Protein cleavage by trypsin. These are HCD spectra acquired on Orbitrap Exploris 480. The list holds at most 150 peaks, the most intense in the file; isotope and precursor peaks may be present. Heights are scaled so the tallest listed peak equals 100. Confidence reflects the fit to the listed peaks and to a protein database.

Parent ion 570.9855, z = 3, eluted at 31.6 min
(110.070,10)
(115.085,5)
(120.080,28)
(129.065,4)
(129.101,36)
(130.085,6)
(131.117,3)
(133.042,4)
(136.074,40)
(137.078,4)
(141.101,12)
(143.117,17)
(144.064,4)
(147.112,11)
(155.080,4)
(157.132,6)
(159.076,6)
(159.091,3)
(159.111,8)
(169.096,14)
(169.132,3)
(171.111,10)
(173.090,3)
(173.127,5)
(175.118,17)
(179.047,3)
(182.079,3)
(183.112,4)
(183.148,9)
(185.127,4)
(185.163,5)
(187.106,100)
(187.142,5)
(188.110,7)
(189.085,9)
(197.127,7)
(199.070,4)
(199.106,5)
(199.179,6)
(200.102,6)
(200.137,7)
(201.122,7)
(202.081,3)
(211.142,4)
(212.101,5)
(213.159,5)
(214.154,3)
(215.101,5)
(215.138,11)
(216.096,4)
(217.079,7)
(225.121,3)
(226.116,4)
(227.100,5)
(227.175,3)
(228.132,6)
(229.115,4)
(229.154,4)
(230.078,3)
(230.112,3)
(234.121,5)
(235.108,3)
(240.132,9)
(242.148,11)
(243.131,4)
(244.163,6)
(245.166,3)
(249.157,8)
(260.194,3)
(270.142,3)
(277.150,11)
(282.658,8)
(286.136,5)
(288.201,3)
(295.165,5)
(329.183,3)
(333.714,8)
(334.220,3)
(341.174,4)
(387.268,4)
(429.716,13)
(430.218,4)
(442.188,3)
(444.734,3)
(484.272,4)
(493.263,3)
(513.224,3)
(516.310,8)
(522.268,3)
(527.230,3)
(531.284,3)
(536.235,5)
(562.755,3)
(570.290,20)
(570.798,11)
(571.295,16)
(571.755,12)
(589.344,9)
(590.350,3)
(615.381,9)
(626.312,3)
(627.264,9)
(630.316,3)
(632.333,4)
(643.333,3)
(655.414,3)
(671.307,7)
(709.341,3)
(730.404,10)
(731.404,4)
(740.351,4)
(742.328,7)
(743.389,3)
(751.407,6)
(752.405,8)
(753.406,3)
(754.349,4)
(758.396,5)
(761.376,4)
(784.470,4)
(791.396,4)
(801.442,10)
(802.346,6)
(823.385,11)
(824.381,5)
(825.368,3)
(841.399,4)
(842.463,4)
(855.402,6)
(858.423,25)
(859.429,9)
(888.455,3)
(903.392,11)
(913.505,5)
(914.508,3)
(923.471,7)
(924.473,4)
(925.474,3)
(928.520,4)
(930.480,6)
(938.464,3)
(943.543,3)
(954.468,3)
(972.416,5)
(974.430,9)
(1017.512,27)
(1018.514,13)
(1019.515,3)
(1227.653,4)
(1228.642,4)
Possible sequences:
- IQKNPISEADVEIVR	90%
Modifications: none
Elemental formula: C74H127N21O25
Calculated monoisotopic mass: 1709.9312 Da
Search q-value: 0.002
Precursor neutral mass: 1709.935 Da
Order taken from the database: I1-Q2, K3-N4, P5-I6, I13-V14
Peak labels: 1017.512 is y9 | 175.118 is y1 | 1018.514 is y9 isotope | 242.148 is b2 | 730.404 is y6 | 801.442 is y7 | 615.381 is y5 | 516.310 is y4 | 282.658 is b5-NH3^2+ | 930.480 is y8 | 1227.653 is y11 | 731.404 is y6 isotope | 387.268 is y3 | 1019.515 is y9 2nd isotope | 214.154 is a2 | 225.121 is b2-NH3